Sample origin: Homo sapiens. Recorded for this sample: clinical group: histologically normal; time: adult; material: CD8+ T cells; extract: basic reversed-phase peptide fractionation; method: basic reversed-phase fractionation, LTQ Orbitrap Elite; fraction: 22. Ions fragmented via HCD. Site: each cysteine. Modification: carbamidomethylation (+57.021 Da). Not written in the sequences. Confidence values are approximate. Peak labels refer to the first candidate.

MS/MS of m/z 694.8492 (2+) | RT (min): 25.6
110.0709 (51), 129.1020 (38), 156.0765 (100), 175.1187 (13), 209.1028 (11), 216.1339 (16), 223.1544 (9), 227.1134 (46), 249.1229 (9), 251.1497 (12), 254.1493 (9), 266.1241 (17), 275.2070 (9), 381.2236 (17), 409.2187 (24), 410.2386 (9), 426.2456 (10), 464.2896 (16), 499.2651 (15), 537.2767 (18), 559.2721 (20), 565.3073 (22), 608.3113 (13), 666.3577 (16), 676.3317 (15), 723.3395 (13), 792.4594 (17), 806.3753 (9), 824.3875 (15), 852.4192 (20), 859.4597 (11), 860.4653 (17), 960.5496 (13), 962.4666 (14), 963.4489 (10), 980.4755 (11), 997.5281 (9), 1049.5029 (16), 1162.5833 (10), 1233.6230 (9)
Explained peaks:
- y1 +H, 156.0765
- y2 +A, 227.1134
- y6, 565.3073
- y7 +T, 666.3577
- y9 +AD, 852.4192
- y10 +Q, 980.4755
- y11++ +H, 559.2721
- b4, 409.2187
- b5 +Q, 537.2767
- b6 +A, 608.3113
- b7 +D, 723.3395
- b8 +T, 824.3875
- b11 +PAG, 1049.5029
- b12 +L, 1162.5833
- b13 +A, 1233.6230
- y2-H2O, 209.1028
- y10-H2O, 962.4666
- y10-NH3, 963.4489
- b3-H2O, 254.1493
- b8-H2O, 806.3753
- a4, 381.2236
- internal IH-CO, 223.1544
- internal IH, 251.1497
- internal HQ, 266.1241
- internal PAGLA, 410.2386
- imm H, 110.0709
Possible identities:
1. GTIHQADTPAGLAH (0.99)
Modified residues: none
Chemical formula: C59H93N19O20
Monoisotopic mass: 1387.6844 Da
Share of listed intensity explained: 72%
Cleavages seen: 9 of 13
Protein's organism: Homo sapiens
Observed mass: 1387.684 Da